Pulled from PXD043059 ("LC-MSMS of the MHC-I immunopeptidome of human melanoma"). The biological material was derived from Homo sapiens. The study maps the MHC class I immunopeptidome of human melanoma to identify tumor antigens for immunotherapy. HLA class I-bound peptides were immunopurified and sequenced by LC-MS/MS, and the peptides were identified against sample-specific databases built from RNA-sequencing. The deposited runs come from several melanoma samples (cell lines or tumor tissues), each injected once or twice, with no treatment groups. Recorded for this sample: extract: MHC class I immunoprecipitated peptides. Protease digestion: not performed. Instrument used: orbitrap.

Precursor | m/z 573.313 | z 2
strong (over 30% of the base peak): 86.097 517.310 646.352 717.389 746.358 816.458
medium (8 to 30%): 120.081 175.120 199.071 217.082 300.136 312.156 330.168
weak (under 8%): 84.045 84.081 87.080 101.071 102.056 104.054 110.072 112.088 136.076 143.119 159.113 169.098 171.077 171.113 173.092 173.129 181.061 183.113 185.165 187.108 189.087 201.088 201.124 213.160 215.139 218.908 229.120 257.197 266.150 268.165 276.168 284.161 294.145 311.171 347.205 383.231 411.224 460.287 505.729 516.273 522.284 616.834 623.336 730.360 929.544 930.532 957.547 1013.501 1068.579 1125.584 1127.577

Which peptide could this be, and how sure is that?
ESLVAEGLATR [0.99]

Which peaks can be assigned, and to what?
mz,ion
84.045,E-H2O immonium
86.097,L/I immonium
102.056,a1
112.088,R-NH3 immonium
143.119,internal VA-CO
171.113,internal VA
173.092,internal AT
173.129,internal SL-CO
175.120,y1
183.113,internal SL-H2O
185.165,internal LV-CO
189.087,a2
199.071,b2-H2O
201.088,internal AE
201.124,internal SL
213.160,internal LV
217.082,b2
276.168,y2
312.156,b3-H2O
330.168,b3
347.205,y3
411.224,b4-H2O
460.287,y4
517.310,y5
646.352,y6
717.389,y7
816.458,y8
929.544,y9

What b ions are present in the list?
b2 and b3.

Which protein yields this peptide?
Staphylococcal nuclease domain-containing protein 1 (SND1, Q7KZF4), residues 125 to 135.